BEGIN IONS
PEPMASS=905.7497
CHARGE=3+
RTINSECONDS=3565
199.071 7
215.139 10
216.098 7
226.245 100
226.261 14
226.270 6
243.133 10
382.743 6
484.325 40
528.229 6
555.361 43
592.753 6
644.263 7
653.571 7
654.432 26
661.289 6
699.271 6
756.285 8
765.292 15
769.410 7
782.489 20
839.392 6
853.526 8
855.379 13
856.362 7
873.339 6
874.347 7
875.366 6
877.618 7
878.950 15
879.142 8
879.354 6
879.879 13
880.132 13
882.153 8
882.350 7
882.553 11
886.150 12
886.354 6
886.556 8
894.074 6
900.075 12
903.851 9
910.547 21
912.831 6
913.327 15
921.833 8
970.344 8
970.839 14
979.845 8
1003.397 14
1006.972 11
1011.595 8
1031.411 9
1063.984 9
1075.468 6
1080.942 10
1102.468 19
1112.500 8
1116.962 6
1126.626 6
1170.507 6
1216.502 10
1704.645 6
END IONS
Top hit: ENREDETEVNEDEDTGAQVAPIVR [almost certain]
Modified residues: none | Chemical formula: C109H175N33O48 | Calculated monoisotopic mass: 2714.2267 Da | Precursor mass error: +0.2 ppm | Cleavages seen: 13 of 23 | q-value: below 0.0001 | Observed mass: 2714.227 Da | Stretches of unproven order: E1-D5, E6-T7, E11-E13, P21-R24
Identified fragments: 555.361 [y5], 484.325 [y4], 654.432 [y6], 910.547 [y9], 782.489 [y7], 1102.468 [b9], 1003.397 [b8], 900.075 [parent-NH3 3+], 1216.502 [b10], 1080.942 [b19 2+], 1031.411 [b18 2+], 853.526 [y8], 756.285 [b6-NH3], 1011.595 [y10], 216.098 [a2], 874.347 [b7], 644.263 [b5], 1704.645 [b14], 1126.626 [y11]

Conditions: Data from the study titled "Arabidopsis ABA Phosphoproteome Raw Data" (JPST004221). This one is from Arabidopsis thaliana. Experimental condition: strain: Col-0; genotype: wild type; material: root; treatment: abscisic acid (ABA); dose: 50 µM; time: 0 min; extract: phosphopeptide enrichment (HAMMOC). The proteins were cleaved with trypsin. Instrument: Q Exactive, HCD.